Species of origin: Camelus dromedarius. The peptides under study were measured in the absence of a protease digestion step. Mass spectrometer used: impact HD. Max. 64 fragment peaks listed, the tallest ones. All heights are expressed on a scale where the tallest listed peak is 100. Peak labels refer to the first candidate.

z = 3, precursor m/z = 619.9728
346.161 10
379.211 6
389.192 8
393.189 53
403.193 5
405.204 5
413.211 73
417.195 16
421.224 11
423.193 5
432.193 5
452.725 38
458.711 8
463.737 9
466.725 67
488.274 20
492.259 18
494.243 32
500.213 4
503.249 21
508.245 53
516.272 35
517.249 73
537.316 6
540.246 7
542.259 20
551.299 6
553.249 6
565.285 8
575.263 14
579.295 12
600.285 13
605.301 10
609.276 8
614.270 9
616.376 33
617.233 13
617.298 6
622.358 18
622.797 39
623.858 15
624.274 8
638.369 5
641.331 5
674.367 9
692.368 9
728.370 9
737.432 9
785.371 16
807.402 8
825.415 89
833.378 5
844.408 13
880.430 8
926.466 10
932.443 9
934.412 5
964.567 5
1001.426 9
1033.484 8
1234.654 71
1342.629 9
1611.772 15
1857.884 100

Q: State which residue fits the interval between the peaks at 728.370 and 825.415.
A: The residue mass of proline (P) is 97.053, which matches the gap of 97.045.

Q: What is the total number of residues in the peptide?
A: Residues: 18.

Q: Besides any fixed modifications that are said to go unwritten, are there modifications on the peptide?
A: None to report.

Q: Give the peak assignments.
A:
405.204 → y_4
542.259 → y_5
641.331 → y_6
728.370 → y_7
825.415 → y_8
413.211 → y_8++
926.466 → y_9
463.737 → y_9++
1342.629 → y_13
844.408 → y_16++
379.211 → b_4
516.272 → b_5
785.371 → b_8
393.189 → b_8++
932.443 → b_9
466.725 → b_9++
1033.484 → b_10
517.249 → b_10++
1611.772 → b_16
807.402 → y_8-H2O
508.245 → b_10-H2O++
600.285 → b_12-H2O++
488.274 → a_5
1857.884 → precursor
346.161 → int AHH
417.195 → int AAHH
421.224 → int PSVH
492.259 → int PSVHA
579.295 → int PSVHAS

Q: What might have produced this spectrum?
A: VAAHHPGDFTPSVHASLD
Certainty: 99%

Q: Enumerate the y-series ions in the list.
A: y4, y5, y6, y7, y8, y9, y13 and y16.

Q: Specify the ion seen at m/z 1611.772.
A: What appears at m/z 1611.772 is b_16, namely the first 16 residues (VAAHHPGDFTPSVHAS), charge 1+.

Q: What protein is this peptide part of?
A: Hemoglobin subunit alpha (HBA, P63106), residues 109 to 126; the same sequence is also encoded elsewhere (other genes: 3).